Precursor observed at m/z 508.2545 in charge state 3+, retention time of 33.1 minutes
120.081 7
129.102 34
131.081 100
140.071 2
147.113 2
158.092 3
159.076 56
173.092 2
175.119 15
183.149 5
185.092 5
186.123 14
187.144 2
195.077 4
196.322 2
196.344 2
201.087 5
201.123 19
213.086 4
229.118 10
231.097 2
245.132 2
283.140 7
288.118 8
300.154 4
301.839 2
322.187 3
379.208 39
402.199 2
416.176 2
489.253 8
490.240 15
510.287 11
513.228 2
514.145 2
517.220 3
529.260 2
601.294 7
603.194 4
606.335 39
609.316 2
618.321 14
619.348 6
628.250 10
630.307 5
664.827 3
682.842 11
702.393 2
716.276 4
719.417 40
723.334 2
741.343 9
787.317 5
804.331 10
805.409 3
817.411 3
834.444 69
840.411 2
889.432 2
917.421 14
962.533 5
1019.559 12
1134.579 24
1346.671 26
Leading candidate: SAETDGKDLVQGFR
ID confidence: almost certain, 99%
Precursor error: -0.4 ppm
Matched intensity: 82%
Bond coverage: 11 of 13
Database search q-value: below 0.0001
Cleavage: one end was not made by the enzyme
Order taken from the database: S1-A2, V10-Q11
Explained peaks:
120.08 immonium F
131.08 a2+
158.09 y1-NH3+
159.08 b2+
173.09 AE-CO internal
175.12 y1+
186.12 GK internal
201.09 AE internal
201.12 DL-CO internal
213.09 ET-H2O internal
229.12 DL internal
231.10 ET internal
288.12 b3+
322.19 y2+
379.21 y3+
402.20 TDGK internal
416.18 DGKD internal
489.25 y4-H2O+
490.24 y4-NH3+
510.29 y9++
601.29 b12++
606.34 y5+
609.32 y11-H2O++
618.32 y11++
682.84 y12++
702.39 y6-NH3+
719.42 y6+
787.32 b8-NH3+
804.33 b8+
817.41 y7-NH3+
834.44 y7+
917.42 b9+
962.53 y8+
1019.56 y9+
1134.58 y10+
1346.67 y12-H2O+

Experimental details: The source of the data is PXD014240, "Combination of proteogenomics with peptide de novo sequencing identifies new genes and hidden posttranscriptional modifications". The analysed material came from Sordaria macrospora. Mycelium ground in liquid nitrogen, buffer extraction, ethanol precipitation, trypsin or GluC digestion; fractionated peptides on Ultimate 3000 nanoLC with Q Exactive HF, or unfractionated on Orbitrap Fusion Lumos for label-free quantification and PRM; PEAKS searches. Sample details: strain: R19027 (wild type); genotype: wild type; genome: PRJNA391581; material: mycelium; time: 7 days; medium: BMM liquid medium; method: trypsin digestion, pH 8. Proteins were proteolysed with trypsin.